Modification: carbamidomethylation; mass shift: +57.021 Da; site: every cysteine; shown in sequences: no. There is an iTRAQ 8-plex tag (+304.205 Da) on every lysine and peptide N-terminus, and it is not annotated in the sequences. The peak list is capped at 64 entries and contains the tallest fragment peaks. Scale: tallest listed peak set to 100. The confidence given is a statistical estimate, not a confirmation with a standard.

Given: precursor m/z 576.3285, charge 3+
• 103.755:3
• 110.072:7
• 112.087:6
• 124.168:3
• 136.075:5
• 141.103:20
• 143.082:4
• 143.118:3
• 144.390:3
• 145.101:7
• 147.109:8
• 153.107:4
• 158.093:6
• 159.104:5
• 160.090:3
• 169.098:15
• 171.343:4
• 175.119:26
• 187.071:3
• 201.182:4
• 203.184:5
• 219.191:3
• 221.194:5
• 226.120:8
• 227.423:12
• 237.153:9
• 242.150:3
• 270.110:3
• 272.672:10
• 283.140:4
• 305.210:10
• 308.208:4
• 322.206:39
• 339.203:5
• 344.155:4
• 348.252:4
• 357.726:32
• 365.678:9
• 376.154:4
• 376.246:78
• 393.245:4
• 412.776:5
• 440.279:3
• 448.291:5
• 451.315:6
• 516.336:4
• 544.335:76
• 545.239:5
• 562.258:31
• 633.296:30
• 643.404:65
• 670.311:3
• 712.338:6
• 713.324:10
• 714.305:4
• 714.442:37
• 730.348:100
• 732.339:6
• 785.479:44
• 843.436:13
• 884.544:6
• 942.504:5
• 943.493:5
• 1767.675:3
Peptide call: APAVAAVLPAGGSGER, 0.99
Mods: only the fixed ones
Elemental formula: C68[13C]7H127N22[15N]O23
Precursor mass error: -2.5 ppm
Share of listed intensity explained: 74%
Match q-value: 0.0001
Precursor neutral mass: 1725.964 Da
Annotated peaks:
imm. R-NH3	112.087
internal PA-CO	141.103
internal AA	143.082
y1-NH3	158.093
internal PA	169.098
y1	175.119
internal GE	187.071
internal PAG	226.120
internal AVA	242.150
internal PAGG	283.140
whole tag	305.210
internal PAVA	339.203
y3-NH3	344.155
a1	348.252
y8^2+	365.678
b1	376.246
a3	516.336
b3	544.335
y6-NH3	545.239
y6	562.258
y7	633.296
b4	643.404
y8-H2O	712.338
y8-NH3	713.324
b5	714.442
y8	730.348
b6	785.479
y9	843.436
b7	884.544
y10	942.504

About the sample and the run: This one is from Capra hircus. Conditions of this sample: strain: Anhui white goat; material: ovary; itraq mix: prepubertal and pubertal ovaries. The protein sample was treated with trypsin for digestion. The spectra were recorded on Q Exactive HF.